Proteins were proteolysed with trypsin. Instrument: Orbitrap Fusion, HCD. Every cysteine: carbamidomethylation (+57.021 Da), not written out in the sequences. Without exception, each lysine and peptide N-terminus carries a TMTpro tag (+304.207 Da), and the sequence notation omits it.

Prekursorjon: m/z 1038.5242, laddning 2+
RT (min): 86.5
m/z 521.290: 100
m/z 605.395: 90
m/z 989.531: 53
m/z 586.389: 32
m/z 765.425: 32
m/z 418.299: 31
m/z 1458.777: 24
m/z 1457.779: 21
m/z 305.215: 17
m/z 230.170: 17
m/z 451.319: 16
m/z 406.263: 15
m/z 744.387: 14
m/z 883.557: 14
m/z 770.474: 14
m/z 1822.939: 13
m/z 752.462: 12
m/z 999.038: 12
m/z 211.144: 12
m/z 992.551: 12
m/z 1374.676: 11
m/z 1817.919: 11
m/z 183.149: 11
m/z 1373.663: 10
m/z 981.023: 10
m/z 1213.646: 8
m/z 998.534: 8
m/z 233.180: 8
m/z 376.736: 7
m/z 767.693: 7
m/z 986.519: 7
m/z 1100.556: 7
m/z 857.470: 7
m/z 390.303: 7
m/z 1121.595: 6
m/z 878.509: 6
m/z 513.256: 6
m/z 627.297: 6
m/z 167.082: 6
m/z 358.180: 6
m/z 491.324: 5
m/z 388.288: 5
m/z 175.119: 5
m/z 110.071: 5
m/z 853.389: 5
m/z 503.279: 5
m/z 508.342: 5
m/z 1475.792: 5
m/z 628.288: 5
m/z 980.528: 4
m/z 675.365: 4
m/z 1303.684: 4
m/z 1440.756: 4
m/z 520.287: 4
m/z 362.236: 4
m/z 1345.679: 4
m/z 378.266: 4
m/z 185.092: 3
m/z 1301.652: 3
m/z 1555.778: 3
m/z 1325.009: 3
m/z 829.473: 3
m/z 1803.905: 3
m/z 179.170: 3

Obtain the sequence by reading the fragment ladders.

The precursor ion (m/z 1038.5242, charge 2+) has a neutral mass of 2075.034 Da.

The y-ion series, read from the C-terminus, with a start of 19.018 (water plus a proton):
y1 451.319: +432.301 = K(+304.21)
y2 508.342: +57.023 = G
y3 605.395: +97.053 = P
y4 765.425: +160.030 = C(+57.02)
y5 878.509: +113.084 = L/I
y6 992.551: +114.042 = N
y7 1121.595: +129.044 = E
What is left from the last y ion to MH+: 954.45 = a gap that this step does not resolve

Here is the b series, read from the N-terminus and starting from a proton (1.007):
b1 406.263: +405.256 = T with the terminal +304.21
b2 521.290: +115.027 = D
b4 675.365: +154.075 = a gap consistent with G + P

Given the precursor mass, the b ion at 675.365 and the y ion at 1121.595 break bonds that are 280.09 apart: a gap that this step does not resolve

These singly charged ions give only part of the sequence: TD[154.075][280.09]ENLCPGK. L is written for L/I.

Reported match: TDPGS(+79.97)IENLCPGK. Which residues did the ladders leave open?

The gap of 154.075 is PG, calculated 154.074.
The gap of 280.09 is S(+79.97)I, calculated 280.082.
Total: 2075.026 Da calculated, 2075.034 Da from the precursor.

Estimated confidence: 99%
Identified fragments: 305.215 [tag ion], 378.266 [a1], 406.263 [b1], 451.319 [y1], 503.279 [b2-H2O], 508.342 [y2], 521.290 [b2], 605.395 [y3], 675.365 [b4], 744.387 [b5-H3PO4], 765.425 [y4], 857.470 [b6-H3PO4], 878.509 [y5], 986.519 [b7-H3PO4], 989.531 [prec-H3PO4++], 992.551 [y6], 1100.556 [b8-H3PO4], 1121.595 [y7], 1213.646 [b9-H3PO4], 1373.663 [b10-H3PO4], 1374.676 [b10-H3PO4 M+1], 1457.779 [y11-H3PO4], 1458.777 [y11-H3PO4 M+1]